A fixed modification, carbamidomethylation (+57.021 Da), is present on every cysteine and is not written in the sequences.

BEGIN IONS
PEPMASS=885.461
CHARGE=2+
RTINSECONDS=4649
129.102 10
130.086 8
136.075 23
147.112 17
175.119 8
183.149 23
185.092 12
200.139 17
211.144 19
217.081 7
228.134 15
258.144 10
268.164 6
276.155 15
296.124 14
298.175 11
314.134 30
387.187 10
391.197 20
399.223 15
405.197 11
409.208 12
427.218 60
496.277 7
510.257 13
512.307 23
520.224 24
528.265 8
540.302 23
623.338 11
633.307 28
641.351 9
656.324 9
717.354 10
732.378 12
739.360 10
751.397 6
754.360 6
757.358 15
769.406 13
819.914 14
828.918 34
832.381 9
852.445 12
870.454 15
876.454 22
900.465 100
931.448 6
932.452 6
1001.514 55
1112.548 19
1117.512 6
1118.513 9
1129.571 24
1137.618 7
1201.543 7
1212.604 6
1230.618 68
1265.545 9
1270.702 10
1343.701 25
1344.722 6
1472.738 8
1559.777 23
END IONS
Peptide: LPSELTQTPAVLDEEK [confident]
Modified residues: none | Molecular formula: C77H128N18O29 | Monoisotopic mass: 1768.9095 Da | Share of listed intensity explained: 81% | Bond coverage: 14 of 15 | Order not fixed by the main ion series: P9-A10
Peaks accounted for: y1-H2O 129.102 | y1-NH3 130.086 | y1 147.112 | a2 183.149 | int(PS) 185.092 | b2 211.144 | int(SE) 217.081 | y2-H2O 258.144 | int(PAV) 268.164 | y2 276.155 | int(PSE-H2O) 296.124 | b3 298.175 | int(PSE) 314.134 | y3-H2O 387.187 | a4 399.223 | y3 405.197 | b4-H2O 409.208 | b4 427.218 | int(PAVLD) 496.277 | a5 512.307 | y4 520.224 | int(PSELT) 528.265 | b5 540.302 | b6-H2O 623.338 | y5 633.307 | b6 641.351 | int(PSELTQ) 656.324 | y6 732.378 | b7-H2O 751.397 | b7 769.406 | y15-H2O^2 819.914 | y15^2 828.918 | b8-H2O 852.445 | b8 870.454 | prec-H2O^2 876.454 | y8 900.465 | y9 1001.514 | y10-NH3 1112.548 | y10 1129.571 | b11 1137.618 | y11-H2O 1212.604 | y11 1230.618 | y12 1343.701 | y13 1472.738 | y14 1559.777

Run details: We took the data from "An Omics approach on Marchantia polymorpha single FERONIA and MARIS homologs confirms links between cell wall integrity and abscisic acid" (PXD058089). The sample derives from Marchantia polymorpha. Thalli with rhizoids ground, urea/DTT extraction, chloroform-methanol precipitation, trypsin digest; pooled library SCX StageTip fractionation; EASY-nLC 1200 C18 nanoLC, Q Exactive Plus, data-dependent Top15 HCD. Conditions of this sample: run type: fraction series; material: thallus with rhizoids; pooled conditions: Tak-1, Tak-2, Mpfer-1, Mpmri-1; extract: strong cation exchange fractionation; fraction: SCX fraction 5. The sample was digested using trypsin. Instrument used: Q Exactive Plus. Fragmentation used: HCD.